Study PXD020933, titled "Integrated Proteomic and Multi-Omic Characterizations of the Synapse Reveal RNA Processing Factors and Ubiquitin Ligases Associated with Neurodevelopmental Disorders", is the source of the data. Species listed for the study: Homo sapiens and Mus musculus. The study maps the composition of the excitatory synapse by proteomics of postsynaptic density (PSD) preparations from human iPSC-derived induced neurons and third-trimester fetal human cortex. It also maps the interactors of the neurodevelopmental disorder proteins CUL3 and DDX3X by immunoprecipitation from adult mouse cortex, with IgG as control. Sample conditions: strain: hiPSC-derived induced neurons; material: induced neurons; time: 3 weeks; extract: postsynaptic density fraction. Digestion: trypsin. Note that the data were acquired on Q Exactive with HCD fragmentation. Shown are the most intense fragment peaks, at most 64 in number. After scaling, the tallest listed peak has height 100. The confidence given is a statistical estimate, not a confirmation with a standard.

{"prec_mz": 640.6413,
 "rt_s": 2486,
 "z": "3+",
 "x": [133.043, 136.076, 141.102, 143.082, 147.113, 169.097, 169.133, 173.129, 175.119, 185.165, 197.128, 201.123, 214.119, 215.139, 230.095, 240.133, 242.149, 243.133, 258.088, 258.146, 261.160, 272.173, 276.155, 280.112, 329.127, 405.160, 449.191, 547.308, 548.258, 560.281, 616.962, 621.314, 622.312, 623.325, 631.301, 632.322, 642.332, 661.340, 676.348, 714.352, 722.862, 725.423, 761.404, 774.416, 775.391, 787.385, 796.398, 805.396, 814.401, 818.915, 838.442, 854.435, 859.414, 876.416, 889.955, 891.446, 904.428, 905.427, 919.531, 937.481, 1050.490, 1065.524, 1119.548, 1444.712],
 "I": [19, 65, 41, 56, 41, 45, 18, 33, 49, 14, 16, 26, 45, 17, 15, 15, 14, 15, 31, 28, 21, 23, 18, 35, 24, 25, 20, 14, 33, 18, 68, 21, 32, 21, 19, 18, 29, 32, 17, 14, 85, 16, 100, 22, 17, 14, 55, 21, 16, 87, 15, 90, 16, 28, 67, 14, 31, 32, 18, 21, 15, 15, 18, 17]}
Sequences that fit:
1) APC[Carbamidomethyl]FPVESKEEEQIEK	0.99
PTMs: carbamidomethylation on C3
Chemical formula: C83H130N20O30S
Monoisotopic mass: 1918.8982 Da
Mass error: +2.0 ppm
Matched intensity: 33%
Bond coverage: 9 of 15
Protein match: Microtubule-associated protein 2 (MAP2, P11137)
Residues: 756-771
Organism: Homo sapiens
Order not fixed by the main ion series: P5-E7, S8-K9, E11-I14
What each peak is: y1 = 147.113, y2 = 276.155, y6 = 775.391, y7 = 904.428, y9 = 1119.548, y9^2+ = 560.281, y12 = 1444.712, y12^2+ = 722.862, y13^2+ = 796.398, y14^2+ = 876.416, y15^3+ = 616.962, b2 = 169.097, b3 = 329.127, y2-18 = 258.146, y12-17^2+ = 714.352, y13-18^2+ = 787.385, a2 = 141.102, internal PC[Carbamidomethyl]F = 405.160, C(cam) immonium = 133.043, y7 isotope = 905.427